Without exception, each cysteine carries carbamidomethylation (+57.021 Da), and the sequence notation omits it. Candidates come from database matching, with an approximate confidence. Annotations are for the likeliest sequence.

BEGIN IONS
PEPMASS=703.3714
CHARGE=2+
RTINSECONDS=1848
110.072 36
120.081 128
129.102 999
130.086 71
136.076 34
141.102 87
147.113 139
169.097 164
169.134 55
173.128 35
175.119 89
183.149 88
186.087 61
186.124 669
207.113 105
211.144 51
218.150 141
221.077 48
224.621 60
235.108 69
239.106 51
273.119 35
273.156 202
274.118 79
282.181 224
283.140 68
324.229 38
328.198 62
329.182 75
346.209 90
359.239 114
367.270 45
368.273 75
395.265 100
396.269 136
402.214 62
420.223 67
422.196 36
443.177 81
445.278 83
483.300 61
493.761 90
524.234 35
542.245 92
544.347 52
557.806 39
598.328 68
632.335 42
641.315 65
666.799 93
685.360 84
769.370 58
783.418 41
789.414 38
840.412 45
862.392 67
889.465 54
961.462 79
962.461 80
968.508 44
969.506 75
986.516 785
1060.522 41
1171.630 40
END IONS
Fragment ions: imm. F (120.081), y1-H2O (129.102), y1-NH3 (130.086), y1 (147.113), a2 (207.113), y2 (218.150), b2 (235.108), int. SGK (273.156), b3-H2O (274.118), y3-H2O (328.198), y3-NH3 (329.182), y3 (346.209), b4-H2O (402.214), b4 (420.223), int. PTED (443.177), y4 (445.278), y9++ (493.761), int. PTEDV (542.245), y5 (544.347), y10++ (557.806), int. PTEDVV (641.315), b8 (862.392), y8 (889.465), b9 (961.462), b9 isotope (962.461), y9-H2O (968.508), y9 (986.516), b10 (1060.522), y11 (1171.630)
Hits:
1) FSGKPTEDVVQAK, 99%
Chemical formula: C62H100N16O21; Error: +2.4 ppm; Share of listed intensity explained: 57%; Measured neutral mass: 1404.728 Da

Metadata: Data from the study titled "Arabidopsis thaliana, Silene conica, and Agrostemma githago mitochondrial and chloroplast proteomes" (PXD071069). Experimental condition: organism: Arabidopsis thaliana; strain: Col-0; material: purified chloroplasts from rosette leaves; time: about 9 weeks after sowing; medium: potting mix, short day (10 h light); extract: PreOmics iST lysis, S-trap tryptic digest. The proteins underwent trypsin digestion. Spectra were acquired by HCD fragmentation; the instrument was Q Exactive HF.